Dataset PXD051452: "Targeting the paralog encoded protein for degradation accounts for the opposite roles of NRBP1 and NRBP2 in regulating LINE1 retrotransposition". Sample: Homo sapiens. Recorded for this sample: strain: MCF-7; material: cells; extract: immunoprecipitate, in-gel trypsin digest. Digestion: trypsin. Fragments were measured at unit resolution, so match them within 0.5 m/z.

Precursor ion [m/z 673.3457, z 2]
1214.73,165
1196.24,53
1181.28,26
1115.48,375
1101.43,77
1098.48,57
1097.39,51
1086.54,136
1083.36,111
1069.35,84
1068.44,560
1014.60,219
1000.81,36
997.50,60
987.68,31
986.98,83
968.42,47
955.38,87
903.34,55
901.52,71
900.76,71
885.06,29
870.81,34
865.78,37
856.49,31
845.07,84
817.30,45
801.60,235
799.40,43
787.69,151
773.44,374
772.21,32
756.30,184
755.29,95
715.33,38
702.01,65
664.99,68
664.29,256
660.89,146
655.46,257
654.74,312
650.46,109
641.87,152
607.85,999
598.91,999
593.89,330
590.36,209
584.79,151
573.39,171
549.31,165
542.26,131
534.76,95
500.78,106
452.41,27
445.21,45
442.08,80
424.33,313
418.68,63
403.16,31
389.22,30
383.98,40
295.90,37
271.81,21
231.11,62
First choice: ADENDEVKITVI
Match probability: 0.99
Chemical formula: C57H96N14O23; From protein: Golgin subfamily A member 2 (GOLGA2, Q08379); Residues: 991-1002; Species: Homo sapiens; Order taken from the database: A1-D5, E6-V7
Peak assignments:
1214.73,165 (b11)
1196.24,53 (none)
1181.28,26 (none)
1115.48,375 (b10)
1101.43,77 (none)
1098.48,57 (b10-NH3)
1097.39,51 (none)
1086.54,136 (none)
1083.36,111 (none)
1069.35,84 (none)
1068.44,560 (none)
1014.60,219 (b9)
1000.81,36 (none)
997.50,60 (b9-NH3)
987.68,31 (none)
986.98,83 (none)
968.42,47 (none)
955.38,87 (none)
903.34,55 (none)
901.52,71 (b8)
900.76,71 (none)
885.06,29 (none)
870.81,34 (none)
865.78,37 (none)
856.49,31 (none)
845.07,84 (none)
817.30,45 (none)
801.60,235 (y7)
799.40,43 (none)
787.69,151 (none)
773.44,374 (b7)
772.21,32 (none)
756.30,184 (b7-NH3)
755.29,95 (b7-H2O)
715.33,38 (none)
702.01,65 (none)
664.99,68 (none)
664.29,256 (prec-H2O^2)
660.89,146 (none)
655.46,257 (y6-NH3)
654.74,312 (none)
650.46,109 (none)
641.87,152 (none)
607.85,999 (b11^2)
598.91,999 (none)
593.89,330 (none)
590.36,209 (none)
584.79,151 (none)
573.39,171 (y5)
549.31,165 (none)
542.26,131 (none)
534.76,95 (none)
500.78,106 (none)
452.41,27 (none)
445.21,45 (y4)
442.08,80 (none)
424.33,313 (none)
418.68,63 (none)
403.16,31 (none)
389.22,30 (none)
383.98,40 (none)
295.90,37 (none)
271.81,21 (none)
231.11,62 (y2)